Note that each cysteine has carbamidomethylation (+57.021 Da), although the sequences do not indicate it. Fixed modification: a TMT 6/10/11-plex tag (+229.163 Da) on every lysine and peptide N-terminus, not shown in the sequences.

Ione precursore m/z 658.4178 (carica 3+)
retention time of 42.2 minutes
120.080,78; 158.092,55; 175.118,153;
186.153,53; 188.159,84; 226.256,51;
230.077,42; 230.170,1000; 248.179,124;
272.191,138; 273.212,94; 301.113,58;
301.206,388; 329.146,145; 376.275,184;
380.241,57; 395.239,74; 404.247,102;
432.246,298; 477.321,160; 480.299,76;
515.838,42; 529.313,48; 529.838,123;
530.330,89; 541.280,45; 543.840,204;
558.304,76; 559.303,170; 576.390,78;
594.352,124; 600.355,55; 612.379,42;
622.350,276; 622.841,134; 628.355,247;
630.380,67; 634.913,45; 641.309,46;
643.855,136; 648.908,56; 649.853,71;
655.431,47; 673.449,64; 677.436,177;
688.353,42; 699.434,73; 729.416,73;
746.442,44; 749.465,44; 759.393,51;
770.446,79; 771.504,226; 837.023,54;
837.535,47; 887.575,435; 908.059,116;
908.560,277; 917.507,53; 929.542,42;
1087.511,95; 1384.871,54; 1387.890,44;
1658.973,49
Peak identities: 376.275 = y(1) +K; 477.321 = y(2) +T; 576.390 = y(3) +V; 677.436 = y(4) +T; 887.575 = y(6) +PI; 673.449 = y(8)^2 +TK; 771.504 = y(10)^2 +PV; 837.023 = y(11)^2 +M; 301.206 = b(1) +A; 432.246 = b(2) +M; 729.416 = b(5) +PVT; 543.840 = b(6)^2 +K; 648.908 = b(8)^2 +PI; 699.434 = b(9)^2 +T; 273.212 = a(1); 655.431 = int PVTK; 230.170 = whole tag
Putative peptide: AMPVTKPITVTK
Conf.: secure
PTMs: only the fixed ones | Chemical formula: C82[13C]12H164N17[15N]3O22S | Explained intensity: 46% | Protein: Zinc finger protein 512B (ZNF512B, Q96KM6) | Residues: 251-262 | Observed mass: 1972.232 Da | Stretches of unproven order: P3-V4, P7-I8

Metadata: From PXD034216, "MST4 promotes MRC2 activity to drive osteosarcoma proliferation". Biological source: Homo sapiens. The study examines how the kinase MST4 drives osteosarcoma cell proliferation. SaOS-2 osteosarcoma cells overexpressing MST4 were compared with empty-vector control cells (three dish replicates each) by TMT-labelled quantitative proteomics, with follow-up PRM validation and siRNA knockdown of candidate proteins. The sample: strain: SaOS-2; material: osteosarcoma cells; tmt mix: MST4 overexpression and empty vector control, three replicates each. The proteins were cleaved with trypsin. Instrument: Orbitrap Fusion (fragmentation by HCD).